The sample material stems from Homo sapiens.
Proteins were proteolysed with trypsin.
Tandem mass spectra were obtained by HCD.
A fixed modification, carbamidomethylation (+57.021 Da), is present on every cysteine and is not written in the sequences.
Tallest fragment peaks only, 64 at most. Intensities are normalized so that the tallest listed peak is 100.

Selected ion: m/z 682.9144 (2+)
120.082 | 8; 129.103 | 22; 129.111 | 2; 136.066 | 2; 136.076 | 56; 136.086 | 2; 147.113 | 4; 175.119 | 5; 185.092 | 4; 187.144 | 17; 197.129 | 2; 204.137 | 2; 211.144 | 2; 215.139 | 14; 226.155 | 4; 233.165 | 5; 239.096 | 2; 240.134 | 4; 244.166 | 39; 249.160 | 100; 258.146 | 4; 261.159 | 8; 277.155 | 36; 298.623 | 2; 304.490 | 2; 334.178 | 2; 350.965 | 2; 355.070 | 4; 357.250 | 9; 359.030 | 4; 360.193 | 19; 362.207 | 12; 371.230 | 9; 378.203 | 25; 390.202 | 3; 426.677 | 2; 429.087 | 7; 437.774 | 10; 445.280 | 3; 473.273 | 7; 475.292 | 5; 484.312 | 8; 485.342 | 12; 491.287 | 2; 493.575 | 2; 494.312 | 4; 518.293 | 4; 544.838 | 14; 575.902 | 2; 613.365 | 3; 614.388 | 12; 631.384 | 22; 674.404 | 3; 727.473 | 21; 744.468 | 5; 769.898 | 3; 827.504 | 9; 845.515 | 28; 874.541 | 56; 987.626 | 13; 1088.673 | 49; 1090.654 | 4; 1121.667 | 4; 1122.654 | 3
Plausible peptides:
1. YITLFIEKLPK | confident
Calculated monoisotopic mass: 1363.8115 Da
Error: +2.0 ppm
Observed mass: 1363.814 Da
Stretches of unproven order: Y1-I2
Peak identities: imm(F) (120.08); y1-H2O (129.10); imm(Y) (136.08); y1 (147.11); internal IT-CO (187.14); internal IT-H2O (197.13); internal LP (211.14); internal IT (215.14); y2-H2O (226.16); internal LF-CO (233.17); internal EK-H2O (240.13); y2 (244.17); a2 (249.16); internal EK (258.15); internal LF (261.16); b2 (277.16); y3 (357.25); b3-H2O (360.19); internal TLF (362.21); internal IEK (371.23); b3 (378.20); internal FIE (390.20); y7^2 (437.77); b4-H2O (473.27); internal ITLF (475.29); internal IEKL (484.31); y4 (485.34); b4 (491.29); y8^2 (494.31); y9^2 (544.84); y5 (614.39); prec-NH3^2 (674.40); y6 (727.47); y7 (874.54); y8 (987.63); y9 (1088.67); b9 (1121.67)